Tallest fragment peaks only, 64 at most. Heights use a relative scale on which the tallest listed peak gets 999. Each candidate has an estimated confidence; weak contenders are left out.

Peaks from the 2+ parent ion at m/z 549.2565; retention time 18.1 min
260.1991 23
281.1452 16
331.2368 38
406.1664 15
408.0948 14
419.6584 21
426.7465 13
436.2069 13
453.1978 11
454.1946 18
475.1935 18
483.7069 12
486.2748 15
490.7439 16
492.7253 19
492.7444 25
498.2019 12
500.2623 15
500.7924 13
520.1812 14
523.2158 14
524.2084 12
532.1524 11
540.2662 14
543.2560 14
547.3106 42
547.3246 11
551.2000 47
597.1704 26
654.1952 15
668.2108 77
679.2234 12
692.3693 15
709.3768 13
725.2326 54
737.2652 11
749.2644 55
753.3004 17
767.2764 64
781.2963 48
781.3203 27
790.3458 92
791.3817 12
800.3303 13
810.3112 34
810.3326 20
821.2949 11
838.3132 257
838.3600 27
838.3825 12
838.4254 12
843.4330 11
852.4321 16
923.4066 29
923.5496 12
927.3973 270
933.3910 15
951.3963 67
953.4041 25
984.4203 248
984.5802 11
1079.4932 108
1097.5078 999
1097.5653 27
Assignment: LGHY(ph)TDAIK (99%)
PTMs: phosphorylation on Y4
Calculated monoisotopic mass: 1096.4954 Da
Intensity explained: 71%
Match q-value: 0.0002
Protein match: Small glutamine-rich tetratricopeptide repeat-containing protein beta (SGTB, Q96EQ0)
Protein positions: 132-140
Taxon: Homo sapiens
Stretches of unproven order: T5-D6
Fragment assignments: [(260.20, "y2"), (331.24, "y3"), (419.66, "b7^2"), (483.71, "y8-18^2"), (500.26, "precursor-98^2"), (547.31, "y5"), (551.20, "b4"), (597.17, "int HY(ph)TD"), (749.26, "b6-18"), (767.28, "b6"), (790.35, "y6"), (838.31, "b7"), (923.41, "a8"), (927.40, "y7"), (933.39, "b8-18"), (951.40, "b8"), (984.42, "y8"), (1097.51, "precursor")]

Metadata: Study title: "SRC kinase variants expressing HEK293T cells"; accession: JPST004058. Sample source (organism): Homo sapiens. Recorded for this sample: strain: HEK293T; material: cell lysate; extract: TiO2 phosphopeptide enrichment. Proteolysis was carried out with trypsin.